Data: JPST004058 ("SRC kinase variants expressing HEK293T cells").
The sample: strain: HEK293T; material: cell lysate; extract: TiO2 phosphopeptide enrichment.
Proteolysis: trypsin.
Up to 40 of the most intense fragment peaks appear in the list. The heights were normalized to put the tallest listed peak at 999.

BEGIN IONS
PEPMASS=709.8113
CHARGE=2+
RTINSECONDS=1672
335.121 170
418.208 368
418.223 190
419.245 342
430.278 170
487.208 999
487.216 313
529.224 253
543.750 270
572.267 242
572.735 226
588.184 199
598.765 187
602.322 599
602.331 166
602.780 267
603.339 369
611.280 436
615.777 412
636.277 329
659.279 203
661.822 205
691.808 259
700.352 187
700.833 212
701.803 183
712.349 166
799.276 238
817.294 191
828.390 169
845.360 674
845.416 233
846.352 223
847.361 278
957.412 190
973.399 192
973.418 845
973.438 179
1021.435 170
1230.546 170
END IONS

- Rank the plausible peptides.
  MGSGIQY[+79.9663]GDAALR
How sure: 99%

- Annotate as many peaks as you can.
  430.278 y4
487.208 y8++
543.750 y9++
572.267 y10++
602.322 y6
615.777 y11++
799.276 b7-H2O
817.294 b7
845.360 y7
973.418 y8
1230.546 y11

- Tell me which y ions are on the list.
  y4, y6, y7, y8, y9, y10 and y11.

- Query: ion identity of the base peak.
  m/z 487.208: y8++, the last 8 residues (QYGDAALR), charge 2+.